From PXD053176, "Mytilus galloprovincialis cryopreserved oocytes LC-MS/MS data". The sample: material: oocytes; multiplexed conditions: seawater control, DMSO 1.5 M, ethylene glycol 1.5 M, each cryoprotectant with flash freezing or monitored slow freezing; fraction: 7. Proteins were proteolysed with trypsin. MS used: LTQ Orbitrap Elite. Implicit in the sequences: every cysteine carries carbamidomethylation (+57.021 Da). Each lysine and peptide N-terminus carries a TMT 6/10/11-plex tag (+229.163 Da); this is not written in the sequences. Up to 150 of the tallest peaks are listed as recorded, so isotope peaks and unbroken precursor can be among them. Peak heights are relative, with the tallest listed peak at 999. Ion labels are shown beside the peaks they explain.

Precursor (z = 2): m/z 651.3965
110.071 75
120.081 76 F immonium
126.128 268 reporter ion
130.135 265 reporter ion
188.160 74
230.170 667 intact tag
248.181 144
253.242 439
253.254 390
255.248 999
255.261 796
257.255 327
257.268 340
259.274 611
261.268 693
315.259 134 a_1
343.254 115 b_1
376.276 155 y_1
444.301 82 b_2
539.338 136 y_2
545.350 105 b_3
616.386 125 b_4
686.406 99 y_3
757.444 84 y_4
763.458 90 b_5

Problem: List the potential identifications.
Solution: LTTAFYK
ID confidence: 0.99

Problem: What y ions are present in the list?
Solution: y1, y2, y3 and y4.

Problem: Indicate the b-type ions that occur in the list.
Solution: b1, b2, b3, b4 and b5.

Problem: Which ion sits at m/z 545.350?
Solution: That peak, m/z 545.350, is b_3: the first 3 residues (LTT), charge 1+.

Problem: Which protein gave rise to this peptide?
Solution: Retinoid-inducible serine carboxypeptidase (MGAL_10B028451, A0A8B6FDV4), residues 394 to 400 (other genes whose proteins hold it: 1).